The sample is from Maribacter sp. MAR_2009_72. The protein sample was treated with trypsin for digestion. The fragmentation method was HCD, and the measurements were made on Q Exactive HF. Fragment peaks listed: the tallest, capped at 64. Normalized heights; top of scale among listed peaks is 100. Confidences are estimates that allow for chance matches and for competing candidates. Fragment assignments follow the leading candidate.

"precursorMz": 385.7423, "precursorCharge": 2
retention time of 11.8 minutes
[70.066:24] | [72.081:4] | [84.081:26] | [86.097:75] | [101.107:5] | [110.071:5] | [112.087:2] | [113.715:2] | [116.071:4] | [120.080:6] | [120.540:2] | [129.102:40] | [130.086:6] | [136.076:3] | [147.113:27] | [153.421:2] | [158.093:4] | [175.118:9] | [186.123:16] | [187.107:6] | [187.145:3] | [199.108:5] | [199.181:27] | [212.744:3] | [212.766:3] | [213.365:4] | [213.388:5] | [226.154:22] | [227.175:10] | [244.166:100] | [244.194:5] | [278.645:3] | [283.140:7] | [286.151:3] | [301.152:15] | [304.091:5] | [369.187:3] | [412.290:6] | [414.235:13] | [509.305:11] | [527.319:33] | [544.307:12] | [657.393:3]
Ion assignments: 147.113 = y1 +K, 244.166 = y2 +P, 544.307 = y5 +GKD, 657.393 = y6 +L, 227.175 = b2 +IL, 412.290 = b4 +GK, 527.319 = b5 +D, 129.102 = y1-H2O, 130.086 = y1-NH3, 226.154 = y2-H2O, 509.305 = b5-H2O, 199.181 = a2, 186.123 = int GK, 301.152 = int GKD, 414.235 = int LGKD, 70.066 = immonium P, 84.081 = immonium K-NH3, 86.097 = immonium L/I, 101.107 = immonium K
Top candidate: ILGKDPK (confident)
PTMs: none; Chemical formula: C35H63N9O10; Monoisotopic mass: 769.4698 Da; Mass error: +0.3 ppm; Cleavages seen: 5 of 6; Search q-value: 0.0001; Source protein: DNA topoisomerase 1 (topA, A0A1H4JXZ1); Precursor neutral mass: 769.470 Da